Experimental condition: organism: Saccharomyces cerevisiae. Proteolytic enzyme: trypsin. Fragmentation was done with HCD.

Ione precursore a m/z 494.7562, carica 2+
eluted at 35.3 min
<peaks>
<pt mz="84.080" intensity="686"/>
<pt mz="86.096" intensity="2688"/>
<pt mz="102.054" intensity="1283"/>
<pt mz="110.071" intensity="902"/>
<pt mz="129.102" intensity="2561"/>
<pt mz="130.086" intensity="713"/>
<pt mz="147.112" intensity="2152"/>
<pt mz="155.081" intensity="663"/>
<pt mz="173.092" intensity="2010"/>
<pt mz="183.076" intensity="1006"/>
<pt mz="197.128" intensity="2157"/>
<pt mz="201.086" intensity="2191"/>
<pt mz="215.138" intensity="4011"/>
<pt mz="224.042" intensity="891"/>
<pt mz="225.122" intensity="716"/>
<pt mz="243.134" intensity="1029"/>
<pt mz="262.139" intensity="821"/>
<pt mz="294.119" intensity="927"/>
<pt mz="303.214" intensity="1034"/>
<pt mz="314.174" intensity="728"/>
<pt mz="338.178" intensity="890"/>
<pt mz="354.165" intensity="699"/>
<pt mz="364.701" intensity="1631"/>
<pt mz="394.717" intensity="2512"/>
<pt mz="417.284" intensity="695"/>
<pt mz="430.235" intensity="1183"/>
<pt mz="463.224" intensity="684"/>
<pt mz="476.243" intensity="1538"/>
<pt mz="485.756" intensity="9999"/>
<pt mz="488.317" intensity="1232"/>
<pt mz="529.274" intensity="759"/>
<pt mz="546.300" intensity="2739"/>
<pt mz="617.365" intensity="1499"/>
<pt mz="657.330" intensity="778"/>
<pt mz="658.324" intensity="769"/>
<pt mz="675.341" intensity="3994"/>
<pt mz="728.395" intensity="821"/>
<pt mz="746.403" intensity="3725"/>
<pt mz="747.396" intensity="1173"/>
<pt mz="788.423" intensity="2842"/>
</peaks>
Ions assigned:
  147.11 y1
  303.21 y2
  546.30 y4
  675.34 y5
  338.18 y5²⁺
  788.42 y6
  394.72 y6²⁺
  430.24 y7²⁺
  201.09 b2
  314.17 b3
  129.10 y1-H2O
  130.09 y1-NH3
  529.27 y4-NH3
  657.33 y5-H2O
  658.32 y5-NH3
  183.08 b2-H2O
  102.05 a1
  173.09 a2
  485.76 precursor-H2O²⁺
  215.14 internal LE-CO
  225.12 internal LE-H2O
  243.13 internal LE
  84.08 immonium K-NH3
  86.10 immonium L/I
Top hit: EALENERK
Est. probability: 99%
Modified residues: none
Formula: C40H69N13O16
Calculated monoisotopic mass: 987.4985 Da
Precursor mass error: -0.7 ppm
Bond coverage: 6 of 7
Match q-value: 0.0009
Precursor neutral mass: 987.498 Da
Stretches of unproven order: N5-E6